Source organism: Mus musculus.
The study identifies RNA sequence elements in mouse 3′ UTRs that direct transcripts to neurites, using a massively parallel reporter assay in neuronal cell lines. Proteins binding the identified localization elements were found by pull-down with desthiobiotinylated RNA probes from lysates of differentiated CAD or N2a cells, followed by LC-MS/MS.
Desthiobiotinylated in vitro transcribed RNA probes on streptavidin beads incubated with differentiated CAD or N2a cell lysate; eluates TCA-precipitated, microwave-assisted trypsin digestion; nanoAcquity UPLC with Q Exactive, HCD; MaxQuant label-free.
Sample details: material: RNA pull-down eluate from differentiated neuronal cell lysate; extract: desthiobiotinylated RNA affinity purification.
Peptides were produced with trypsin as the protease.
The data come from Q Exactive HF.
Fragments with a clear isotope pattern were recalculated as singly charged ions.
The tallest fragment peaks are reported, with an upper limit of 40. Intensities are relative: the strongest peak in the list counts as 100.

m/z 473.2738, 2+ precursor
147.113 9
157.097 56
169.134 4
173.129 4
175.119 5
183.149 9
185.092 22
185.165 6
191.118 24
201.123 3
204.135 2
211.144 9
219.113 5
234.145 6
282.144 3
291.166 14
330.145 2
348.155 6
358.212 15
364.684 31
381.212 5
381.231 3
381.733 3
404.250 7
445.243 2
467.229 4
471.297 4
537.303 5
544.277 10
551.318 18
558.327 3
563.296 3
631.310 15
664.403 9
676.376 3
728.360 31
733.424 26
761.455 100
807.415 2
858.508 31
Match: SPPIFLSGK - very strong, 99%
Mods: none | Backbone bonds with an ion: 8 of 8 | Protein's organism: Mus musculus | Precursor neutral mass: 944.533 Da | Order not fixed by the main ion series: none
Fragment annotation: y(1) = 147.113, a(2) = 157.097, int LS-CO = 173.129, int PI-CO = 183.149, b(2) = 185.092, int LS = 201.123, y(2) = 204.135, int PI = 211.144, b(3) = 282.144, y(3) = 291.166, int PIF = 358.212, y(7)++ = 381.231, y(4) = 404.250, int PIFL = 471.297, y(5) = 551.318, int PIFLS = 558.327, y(6) = 664.403, y(7) = 761.455, y(8) = 858.508